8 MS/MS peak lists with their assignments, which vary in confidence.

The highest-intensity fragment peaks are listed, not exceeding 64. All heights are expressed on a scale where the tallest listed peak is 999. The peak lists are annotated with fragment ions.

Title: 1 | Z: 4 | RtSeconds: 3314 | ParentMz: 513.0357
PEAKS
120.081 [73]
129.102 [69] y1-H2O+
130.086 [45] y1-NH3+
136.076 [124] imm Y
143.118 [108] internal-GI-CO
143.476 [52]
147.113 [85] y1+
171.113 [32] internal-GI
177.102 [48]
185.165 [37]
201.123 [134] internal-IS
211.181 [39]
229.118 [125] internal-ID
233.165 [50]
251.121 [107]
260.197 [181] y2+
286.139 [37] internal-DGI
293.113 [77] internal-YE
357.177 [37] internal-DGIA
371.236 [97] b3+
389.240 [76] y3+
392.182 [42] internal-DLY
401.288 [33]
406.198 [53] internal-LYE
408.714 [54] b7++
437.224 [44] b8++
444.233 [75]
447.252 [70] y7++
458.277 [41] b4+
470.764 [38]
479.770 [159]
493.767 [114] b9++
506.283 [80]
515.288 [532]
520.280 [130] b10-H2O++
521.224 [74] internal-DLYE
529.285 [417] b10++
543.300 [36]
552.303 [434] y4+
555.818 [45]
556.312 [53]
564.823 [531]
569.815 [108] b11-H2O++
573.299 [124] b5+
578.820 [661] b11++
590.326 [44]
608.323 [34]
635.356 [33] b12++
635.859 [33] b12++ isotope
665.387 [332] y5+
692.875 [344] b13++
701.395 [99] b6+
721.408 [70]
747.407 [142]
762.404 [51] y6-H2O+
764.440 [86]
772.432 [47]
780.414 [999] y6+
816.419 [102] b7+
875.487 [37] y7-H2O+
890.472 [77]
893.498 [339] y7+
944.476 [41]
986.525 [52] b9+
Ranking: {"RTISDKDGIAVIDLYELK": "confident"}
Precursor mass error: -0.8 ppm; Bonds covered: 15 of 17; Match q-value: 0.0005; Protein's organism: Caenorhabditis elegans

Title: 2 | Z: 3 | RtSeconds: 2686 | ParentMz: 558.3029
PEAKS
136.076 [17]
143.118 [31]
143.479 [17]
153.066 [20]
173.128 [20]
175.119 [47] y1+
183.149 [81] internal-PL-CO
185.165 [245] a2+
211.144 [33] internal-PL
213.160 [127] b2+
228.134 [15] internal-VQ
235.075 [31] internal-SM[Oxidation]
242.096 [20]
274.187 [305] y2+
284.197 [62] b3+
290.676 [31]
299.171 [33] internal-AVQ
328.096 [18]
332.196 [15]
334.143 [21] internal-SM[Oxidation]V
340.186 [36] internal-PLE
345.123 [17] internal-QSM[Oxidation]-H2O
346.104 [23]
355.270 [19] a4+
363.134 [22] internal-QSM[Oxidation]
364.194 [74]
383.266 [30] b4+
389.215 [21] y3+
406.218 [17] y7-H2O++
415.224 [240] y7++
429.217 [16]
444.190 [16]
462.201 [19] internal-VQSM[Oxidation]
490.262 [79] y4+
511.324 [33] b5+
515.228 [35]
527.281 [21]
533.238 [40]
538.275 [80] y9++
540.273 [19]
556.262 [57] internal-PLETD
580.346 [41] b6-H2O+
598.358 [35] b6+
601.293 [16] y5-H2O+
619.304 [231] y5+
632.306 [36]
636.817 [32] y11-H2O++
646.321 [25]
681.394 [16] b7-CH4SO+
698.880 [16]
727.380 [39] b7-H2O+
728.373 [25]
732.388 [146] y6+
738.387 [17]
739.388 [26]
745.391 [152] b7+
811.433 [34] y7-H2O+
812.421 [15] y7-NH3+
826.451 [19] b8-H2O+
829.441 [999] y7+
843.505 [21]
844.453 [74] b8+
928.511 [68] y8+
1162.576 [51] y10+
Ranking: {"LVAVQSM[Oxidation]VPLETDVR": "confident"}
Precursor mass error: +0.2 ppm; Bonds covered: 13 of 14; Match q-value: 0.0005; Protein's organism: Caenorhabditis elegans

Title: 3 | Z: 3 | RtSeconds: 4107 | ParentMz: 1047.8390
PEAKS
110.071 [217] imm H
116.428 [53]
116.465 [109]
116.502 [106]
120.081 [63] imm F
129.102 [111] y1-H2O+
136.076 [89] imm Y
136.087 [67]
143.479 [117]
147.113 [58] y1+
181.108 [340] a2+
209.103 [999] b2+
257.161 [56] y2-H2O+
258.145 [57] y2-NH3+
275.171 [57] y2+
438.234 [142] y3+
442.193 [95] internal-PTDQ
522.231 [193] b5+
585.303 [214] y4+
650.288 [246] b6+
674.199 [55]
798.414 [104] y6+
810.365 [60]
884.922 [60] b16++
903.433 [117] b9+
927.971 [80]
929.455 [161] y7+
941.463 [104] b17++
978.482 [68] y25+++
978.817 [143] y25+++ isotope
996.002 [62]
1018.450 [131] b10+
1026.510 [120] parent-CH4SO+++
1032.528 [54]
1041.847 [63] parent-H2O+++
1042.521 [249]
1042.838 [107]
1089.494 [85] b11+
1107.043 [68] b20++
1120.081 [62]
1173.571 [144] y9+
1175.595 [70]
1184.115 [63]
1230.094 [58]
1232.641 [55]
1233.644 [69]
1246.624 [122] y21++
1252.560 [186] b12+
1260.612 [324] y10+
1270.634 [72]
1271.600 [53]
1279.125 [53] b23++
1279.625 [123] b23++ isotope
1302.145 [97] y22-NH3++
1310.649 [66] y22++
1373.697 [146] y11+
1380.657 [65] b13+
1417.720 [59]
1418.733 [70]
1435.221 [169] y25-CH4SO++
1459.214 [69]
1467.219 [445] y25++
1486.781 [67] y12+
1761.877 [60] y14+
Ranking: {"HAPTDQPGVDAYKQM[Oxidation]LISMLMNVFYQK": "probable"}
Precursor mass error: -5.8 ppm; Bonds covered: 18 of 26; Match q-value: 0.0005; Protein's organism: Caenorhabditis elegans

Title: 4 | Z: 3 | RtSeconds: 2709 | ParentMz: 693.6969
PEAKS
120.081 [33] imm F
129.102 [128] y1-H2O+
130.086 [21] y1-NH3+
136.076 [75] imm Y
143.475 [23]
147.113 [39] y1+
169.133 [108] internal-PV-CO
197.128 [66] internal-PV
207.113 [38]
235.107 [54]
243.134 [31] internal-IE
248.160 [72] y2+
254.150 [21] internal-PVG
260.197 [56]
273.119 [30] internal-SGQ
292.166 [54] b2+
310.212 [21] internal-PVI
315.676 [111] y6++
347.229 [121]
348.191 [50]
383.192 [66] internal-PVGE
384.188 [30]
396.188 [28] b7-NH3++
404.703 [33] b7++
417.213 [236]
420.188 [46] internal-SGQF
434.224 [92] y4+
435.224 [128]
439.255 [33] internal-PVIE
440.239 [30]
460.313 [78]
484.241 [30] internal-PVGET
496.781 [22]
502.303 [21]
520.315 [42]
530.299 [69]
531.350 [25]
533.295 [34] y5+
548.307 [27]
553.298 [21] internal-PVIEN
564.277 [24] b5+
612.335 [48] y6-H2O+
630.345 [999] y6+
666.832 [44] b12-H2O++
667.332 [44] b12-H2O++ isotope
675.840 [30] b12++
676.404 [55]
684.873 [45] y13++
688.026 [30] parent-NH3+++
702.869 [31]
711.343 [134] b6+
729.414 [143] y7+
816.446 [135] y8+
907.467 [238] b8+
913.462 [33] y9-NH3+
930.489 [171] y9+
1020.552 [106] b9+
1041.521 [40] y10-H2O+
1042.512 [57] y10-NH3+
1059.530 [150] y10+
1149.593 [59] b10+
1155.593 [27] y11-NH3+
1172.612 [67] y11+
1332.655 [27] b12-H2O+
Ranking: {"YKSGQFPVIENSVPVGETK": "confident"}
Precursor mass error: +0.2 ppm; Bonds covered: 14 of 18; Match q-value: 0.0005; Protein's organism: Caenorhabditis elegans

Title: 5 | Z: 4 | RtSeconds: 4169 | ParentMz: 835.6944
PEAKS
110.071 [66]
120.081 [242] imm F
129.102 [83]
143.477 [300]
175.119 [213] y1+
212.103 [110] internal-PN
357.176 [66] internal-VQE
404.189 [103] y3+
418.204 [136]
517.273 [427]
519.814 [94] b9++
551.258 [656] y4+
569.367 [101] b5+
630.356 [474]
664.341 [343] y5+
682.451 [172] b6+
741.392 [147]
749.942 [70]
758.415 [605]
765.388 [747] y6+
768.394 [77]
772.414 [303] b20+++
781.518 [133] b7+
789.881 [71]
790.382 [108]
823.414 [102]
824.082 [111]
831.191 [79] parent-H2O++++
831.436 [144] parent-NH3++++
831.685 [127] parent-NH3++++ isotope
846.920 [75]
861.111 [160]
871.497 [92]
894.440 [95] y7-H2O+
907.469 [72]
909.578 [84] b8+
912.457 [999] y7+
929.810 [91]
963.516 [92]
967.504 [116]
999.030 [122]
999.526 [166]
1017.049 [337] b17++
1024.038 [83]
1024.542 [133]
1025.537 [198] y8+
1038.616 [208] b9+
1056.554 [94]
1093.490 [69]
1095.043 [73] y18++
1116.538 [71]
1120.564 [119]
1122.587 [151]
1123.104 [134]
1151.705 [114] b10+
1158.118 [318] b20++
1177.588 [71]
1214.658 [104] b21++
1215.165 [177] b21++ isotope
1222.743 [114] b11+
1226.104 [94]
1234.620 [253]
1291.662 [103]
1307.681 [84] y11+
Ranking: {"KVIDLIVQELAQFYKEDPNALFTLFNDR": "confident"}
Precursor mass error: -2.0 ppm; Bonds covered: 15 of 27; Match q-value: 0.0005; Protein's organism: Caenorhabditis elegans

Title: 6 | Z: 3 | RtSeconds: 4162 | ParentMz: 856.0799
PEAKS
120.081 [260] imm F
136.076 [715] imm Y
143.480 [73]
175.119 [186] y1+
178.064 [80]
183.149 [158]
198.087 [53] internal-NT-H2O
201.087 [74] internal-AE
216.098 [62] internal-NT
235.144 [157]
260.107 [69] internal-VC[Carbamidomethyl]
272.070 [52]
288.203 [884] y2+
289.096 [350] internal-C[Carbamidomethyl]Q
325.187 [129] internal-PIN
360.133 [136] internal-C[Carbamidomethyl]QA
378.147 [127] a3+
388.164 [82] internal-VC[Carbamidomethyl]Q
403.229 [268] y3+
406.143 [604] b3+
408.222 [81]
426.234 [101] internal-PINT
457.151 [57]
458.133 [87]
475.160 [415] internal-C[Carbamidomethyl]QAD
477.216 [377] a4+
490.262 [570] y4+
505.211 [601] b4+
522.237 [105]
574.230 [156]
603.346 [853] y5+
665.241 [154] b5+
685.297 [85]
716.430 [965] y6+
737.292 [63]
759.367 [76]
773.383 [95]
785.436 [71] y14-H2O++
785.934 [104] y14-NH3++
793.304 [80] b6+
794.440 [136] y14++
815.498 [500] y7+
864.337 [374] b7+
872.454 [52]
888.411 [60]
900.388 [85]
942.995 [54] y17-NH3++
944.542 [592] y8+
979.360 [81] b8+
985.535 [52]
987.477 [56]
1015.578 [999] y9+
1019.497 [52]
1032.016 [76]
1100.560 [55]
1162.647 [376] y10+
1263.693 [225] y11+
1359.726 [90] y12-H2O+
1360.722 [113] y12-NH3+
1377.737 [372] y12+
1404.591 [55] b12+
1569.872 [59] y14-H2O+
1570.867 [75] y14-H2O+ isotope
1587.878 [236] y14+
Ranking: {"[Gln->pyro-Glu]-QMYVC[Carbamidomethyl]QADPINTFAEVLISDLR": "confident"}
Precursor mass error: -2.5 ppm; Bonds covered: 18 of 21; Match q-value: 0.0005; Protein's organism: Caenorhabditis elegans

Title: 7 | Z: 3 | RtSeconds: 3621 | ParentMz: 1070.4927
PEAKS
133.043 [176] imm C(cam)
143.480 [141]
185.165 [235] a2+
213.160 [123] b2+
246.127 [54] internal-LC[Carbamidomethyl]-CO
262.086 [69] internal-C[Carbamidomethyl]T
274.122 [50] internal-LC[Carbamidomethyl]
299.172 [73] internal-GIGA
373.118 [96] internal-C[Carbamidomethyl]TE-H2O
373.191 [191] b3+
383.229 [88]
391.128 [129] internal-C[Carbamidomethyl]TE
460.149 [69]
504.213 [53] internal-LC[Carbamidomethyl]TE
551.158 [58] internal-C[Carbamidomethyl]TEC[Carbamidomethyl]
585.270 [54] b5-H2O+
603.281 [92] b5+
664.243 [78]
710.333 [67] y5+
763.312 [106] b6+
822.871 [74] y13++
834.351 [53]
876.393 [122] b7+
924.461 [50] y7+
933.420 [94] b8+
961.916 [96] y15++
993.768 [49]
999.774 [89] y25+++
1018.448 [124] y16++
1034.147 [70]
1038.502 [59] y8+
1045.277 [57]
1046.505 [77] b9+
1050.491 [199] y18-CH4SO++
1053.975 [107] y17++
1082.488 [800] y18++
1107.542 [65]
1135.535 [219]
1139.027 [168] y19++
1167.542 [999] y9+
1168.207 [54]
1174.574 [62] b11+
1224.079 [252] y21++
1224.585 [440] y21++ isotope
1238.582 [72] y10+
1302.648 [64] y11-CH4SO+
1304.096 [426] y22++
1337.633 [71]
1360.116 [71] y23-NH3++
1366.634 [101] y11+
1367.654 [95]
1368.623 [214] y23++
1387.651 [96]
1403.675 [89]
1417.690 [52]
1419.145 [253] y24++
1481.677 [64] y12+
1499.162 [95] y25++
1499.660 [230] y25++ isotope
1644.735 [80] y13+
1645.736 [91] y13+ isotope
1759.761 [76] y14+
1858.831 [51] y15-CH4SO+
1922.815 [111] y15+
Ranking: {"VLC[Carbamidomethyl]TEC[Carbamidomethyl]IGIGAIYDYDQAENTLREM[Oxidation]MK": "possible", "VLC[Carbamidomethyl]TEC[Carbamidomethyl]IGIGAIYDYDQAENTLREMM[Oxidation]K": "possible"}
Protein's organism: Caenorhabditis elegans

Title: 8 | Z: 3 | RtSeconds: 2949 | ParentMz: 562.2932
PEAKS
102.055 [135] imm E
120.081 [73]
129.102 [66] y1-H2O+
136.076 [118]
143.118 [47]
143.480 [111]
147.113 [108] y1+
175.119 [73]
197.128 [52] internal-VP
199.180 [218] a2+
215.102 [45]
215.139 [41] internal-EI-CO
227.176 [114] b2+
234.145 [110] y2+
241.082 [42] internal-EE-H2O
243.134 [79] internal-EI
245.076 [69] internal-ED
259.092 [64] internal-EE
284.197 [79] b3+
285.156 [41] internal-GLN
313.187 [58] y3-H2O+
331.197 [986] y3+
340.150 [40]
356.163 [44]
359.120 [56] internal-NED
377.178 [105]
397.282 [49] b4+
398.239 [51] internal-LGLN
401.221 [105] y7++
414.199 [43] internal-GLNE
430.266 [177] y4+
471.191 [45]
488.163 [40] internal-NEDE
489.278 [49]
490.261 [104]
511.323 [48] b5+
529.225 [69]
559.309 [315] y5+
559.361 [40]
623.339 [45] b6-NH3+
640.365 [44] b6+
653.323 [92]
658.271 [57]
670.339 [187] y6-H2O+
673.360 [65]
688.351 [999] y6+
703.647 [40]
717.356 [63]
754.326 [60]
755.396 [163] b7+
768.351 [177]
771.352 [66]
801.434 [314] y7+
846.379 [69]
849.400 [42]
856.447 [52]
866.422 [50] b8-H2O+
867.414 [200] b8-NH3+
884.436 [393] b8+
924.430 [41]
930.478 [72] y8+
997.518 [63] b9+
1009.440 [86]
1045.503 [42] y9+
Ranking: {"ILGLNEDEIEEVPSK": "confident"}
Precursor mass error: +0.6 ppm; Bonds covered: 13 of 14; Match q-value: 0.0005; Protein's organism: Caenorhabditis elegans

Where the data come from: The sample material stems from Caenorhabditis elegans. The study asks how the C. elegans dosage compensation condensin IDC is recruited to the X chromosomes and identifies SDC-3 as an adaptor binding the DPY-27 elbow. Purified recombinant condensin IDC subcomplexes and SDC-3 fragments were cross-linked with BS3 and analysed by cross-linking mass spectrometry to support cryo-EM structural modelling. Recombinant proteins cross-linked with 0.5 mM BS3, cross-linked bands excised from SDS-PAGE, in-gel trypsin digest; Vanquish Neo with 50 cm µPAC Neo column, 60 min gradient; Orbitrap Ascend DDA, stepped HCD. The proteins were cleaved with trypsin. Instrument of acquisition: Orbitrap Ascend.